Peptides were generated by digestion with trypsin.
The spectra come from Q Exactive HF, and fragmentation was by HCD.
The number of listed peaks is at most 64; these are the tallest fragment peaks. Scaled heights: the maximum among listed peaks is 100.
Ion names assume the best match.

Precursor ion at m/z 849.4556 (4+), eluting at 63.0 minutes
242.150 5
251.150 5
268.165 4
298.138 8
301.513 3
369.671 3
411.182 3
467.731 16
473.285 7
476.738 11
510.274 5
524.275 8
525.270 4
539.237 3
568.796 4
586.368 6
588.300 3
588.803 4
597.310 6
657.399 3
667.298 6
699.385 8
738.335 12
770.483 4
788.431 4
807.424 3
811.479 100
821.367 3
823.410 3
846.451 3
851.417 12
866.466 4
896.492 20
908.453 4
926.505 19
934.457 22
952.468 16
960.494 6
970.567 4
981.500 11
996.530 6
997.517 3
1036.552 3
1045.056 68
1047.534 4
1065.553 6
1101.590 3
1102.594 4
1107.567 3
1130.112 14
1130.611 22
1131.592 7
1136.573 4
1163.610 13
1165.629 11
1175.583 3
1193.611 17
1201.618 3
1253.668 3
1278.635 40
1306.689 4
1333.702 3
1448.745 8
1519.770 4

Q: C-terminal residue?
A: Arginine (R)

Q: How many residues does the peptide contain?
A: The peptide has 32 residues.

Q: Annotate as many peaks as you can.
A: {"242.150": "int(QL)", "251.150": "b_2", "268.165": "int(GLP)", "298.138": "int(PAE)", "369.671": "b_6++", "411.182": "b_3", "467.731": "b_8-H2O++", "473.285": "y_5", "476.738": "b_8++", "524.275": "b_9-H2O++", "539.237": "b_4", "568.796": "b_10++", "586.368": "y_6", "588.300": "b_11-H2O++", "588.803": "b_11-NH3++", "597.310": "b_11++", "667.298": "b_5", "738.335": "b_6", "811.479": "y_8", "851.417": "b_7", "896.492": "y_17++", "926.505": "y_9", "934.457": "b_8-H2O", "952.468": "b_8", "996.530": "y_19++", "1036.552": "y_20-NH3++", "1045.056": "y_20++", "1047.534": "b_9-H2O", "1065.553": "b_9", "1101.590": "y_21++", "1130.112": "y_22++", "1130.611": "y_22++ 13C", "1165.629": "y_23++", "1193.611": "b_11", "1306.689": "b_12"}

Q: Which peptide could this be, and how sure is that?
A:
1. LHC[Carbamidomethyl]QQALTLAGLPAEPAVRDVLDDPQLGGLAR | confident, 99%